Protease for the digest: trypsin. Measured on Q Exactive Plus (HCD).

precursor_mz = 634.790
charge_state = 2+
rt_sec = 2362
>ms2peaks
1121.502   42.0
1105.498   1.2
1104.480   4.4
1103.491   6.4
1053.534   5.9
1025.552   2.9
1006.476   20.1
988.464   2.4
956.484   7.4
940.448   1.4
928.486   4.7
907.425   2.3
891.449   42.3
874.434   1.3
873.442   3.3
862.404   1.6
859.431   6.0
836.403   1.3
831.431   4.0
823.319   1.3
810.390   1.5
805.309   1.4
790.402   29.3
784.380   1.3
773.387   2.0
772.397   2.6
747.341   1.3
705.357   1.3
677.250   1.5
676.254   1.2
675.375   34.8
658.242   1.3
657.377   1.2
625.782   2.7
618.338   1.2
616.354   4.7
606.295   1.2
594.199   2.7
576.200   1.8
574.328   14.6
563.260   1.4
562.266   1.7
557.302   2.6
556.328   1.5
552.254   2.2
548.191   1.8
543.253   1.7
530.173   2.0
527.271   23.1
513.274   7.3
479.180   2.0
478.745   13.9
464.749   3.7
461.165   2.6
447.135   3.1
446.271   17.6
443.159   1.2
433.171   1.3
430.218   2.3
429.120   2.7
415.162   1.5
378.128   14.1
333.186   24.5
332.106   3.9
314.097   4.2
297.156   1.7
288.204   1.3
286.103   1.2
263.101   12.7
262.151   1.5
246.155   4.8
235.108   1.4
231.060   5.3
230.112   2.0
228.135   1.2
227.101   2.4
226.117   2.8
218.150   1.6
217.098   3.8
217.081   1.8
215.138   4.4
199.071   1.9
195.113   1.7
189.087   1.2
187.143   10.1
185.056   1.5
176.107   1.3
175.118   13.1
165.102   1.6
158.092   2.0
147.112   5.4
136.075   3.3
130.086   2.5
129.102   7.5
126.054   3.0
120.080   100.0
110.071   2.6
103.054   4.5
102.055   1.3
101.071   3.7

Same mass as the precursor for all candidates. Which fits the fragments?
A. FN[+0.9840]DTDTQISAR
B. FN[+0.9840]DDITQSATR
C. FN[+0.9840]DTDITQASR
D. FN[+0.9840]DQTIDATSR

(A)
Matched b and y ions: 14 for A, 6 for B, 12 for C and 7 for D.

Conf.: 99%
Fragment matches: 101.071 -> immonium Q; 120.080 -> immonium F; 158.092 -> y1-NH3; 175.118 -> y1; 189.087 -> int. DT-CO; 199.071 -> int. DT-H2O; 217.081 -> int. DT; 230.112 -> int. TQ; 231.060 -> int. N[+0.9840]D; 235.108 -> a2; 246.155 -> y2; 263.101 -> b2; 314.097 -> int. N[+0.9840]DT-H2O; 332.106 -> int. N[+0.9840]DT; 333.186 -> y3; 378.128 -> b3; 446.271 -> y4; 447.135 -> int. N[+0.9840]DTD; 461.165 -> b4-H2O; 479.180 -> b4; 552.254 -> y10-H2O 2+; 557.302 -> y5-NH3; 574.328 -> y5; 594.199 -> b5; 625.782 -> prec-H2O 2+; 675.375 -> y6; 772.397 -> y7-H2O; 790.402 -> y7; 873.442 -> y8-H2O; 891.449 -> y8; 988.464 -> y9-H2O; 1006.476 -> y9; 1103.491 -> y10-H2O; 1104.480 -> y10-NH3; 1121.502 -> y10